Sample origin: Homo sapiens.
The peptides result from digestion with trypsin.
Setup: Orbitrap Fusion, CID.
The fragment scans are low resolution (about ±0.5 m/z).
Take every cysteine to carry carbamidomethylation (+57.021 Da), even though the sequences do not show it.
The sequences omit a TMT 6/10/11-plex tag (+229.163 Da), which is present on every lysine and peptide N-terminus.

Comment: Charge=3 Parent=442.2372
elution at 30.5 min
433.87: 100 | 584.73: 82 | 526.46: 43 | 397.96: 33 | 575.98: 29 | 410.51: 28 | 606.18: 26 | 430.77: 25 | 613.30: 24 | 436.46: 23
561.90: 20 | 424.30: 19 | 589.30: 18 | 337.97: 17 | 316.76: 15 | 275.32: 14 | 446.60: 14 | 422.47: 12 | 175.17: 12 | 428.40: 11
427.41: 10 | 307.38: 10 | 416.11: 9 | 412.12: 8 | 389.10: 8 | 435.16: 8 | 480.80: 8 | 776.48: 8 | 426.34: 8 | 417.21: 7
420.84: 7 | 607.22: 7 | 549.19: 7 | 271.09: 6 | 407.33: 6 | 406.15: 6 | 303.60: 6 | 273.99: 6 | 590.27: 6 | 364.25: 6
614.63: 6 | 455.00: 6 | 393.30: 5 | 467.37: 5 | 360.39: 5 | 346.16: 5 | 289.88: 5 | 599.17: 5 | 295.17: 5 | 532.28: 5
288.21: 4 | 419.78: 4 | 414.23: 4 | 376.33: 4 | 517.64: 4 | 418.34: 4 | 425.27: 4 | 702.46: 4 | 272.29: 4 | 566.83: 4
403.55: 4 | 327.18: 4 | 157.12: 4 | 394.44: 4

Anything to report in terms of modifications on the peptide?
Nope.

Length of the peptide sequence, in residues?
It has 9 residues.

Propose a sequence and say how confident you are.
YRGIGDCVR
Estimated probability: 0.99
Close rivals: none in contention

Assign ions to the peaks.
y1 (175.17); y2 (273.99); y4²⁺ or b2²⁺ (275.32); b5²⁺ or y7²⁺ (389.10); y3-H2O (416.11); y3 (433.87); parent-H2O³⁺ (436.46); b6²⁺ (446.60); b7²⁺ (526.46); b8²⁺ (575.98); b3-NH3 (589.30); b3-NH3 M+1 (590.27); y5 or b3 (606.18)

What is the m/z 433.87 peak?
m/z 433.87 represents y3, namely the last 3 residues (CVR), charge 1+.

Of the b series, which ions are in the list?
b6, b7 and b8.

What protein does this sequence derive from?
Tricarboxylate transport protein, mitochondrial (SLC25A1, P53007), residues 64 to 72.

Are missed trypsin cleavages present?
Count: 1. Location: after R2.